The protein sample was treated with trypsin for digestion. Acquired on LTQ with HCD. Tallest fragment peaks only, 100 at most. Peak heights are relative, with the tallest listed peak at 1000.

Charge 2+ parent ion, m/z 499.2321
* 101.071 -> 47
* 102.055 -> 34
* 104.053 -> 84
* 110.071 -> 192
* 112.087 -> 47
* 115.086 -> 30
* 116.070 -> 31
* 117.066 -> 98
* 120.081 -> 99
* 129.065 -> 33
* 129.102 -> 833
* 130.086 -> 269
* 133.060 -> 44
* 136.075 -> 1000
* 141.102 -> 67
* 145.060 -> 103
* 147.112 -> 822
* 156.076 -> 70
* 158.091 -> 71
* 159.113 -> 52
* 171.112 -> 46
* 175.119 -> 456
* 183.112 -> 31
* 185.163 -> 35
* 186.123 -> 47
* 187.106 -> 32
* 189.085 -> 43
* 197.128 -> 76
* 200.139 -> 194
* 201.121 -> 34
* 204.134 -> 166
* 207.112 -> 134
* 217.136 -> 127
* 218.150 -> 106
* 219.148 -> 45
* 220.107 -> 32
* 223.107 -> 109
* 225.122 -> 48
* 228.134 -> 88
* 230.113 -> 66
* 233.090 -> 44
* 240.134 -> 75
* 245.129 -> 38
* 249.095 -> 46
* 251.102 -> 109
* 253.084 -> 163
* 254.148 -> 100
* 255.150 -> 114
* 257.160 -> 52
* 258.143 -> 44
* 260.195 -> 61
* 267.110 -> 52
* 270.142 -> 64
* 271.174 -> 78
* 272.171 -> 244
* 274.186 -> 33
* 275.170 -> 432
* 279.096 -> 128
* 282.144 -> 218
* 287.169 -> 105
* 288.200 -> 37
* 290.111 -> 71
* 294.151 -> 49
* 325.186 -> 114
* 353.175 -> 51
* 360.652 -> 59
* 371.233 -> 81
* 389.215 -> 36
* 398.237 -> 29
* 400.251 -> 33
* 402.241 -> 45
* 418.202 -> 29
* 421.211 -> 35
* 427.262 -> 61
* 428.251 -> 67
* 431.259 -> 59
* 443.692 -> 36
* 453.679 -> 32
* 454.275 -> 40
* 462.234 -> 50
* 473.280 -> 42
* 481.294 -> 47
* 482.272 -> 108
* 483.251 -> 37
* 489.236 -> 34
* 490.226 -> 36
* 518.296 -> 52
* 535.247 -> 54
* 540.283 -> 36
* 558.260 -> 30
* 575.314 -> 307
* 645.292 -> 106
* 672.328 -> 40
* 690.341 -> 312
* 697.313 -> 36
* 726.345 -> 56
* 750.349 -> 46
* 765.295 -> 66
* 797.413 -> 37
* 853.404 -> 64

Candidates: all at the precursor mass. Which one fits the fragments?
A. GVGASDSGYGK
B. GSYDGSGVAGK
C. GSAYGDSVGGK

B, namely GSYDGSGVAGK.

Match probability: 99%
Peak annotations: 147.112 is y1, 204.134 is y2, 275.170 is y3, 431.259 is y5, 518.296 is y6, 575.314 is y7, 690.341 is y8, 853.404 is y9, 145.060 is b2, 129.102 is y1-18, 130.086 is y1-17, 186.123 is y2-18, 187.106 is y2-17, 257.160 is y3-18, 258.143 is y3-17, 672.328 is y8-18, 418.202 is y9-18^2, 290.111 is b3-18, 117.066 is a2, 490.226 is precursor-18^2, 228.134 is int. GVA, 136.075 is imm Y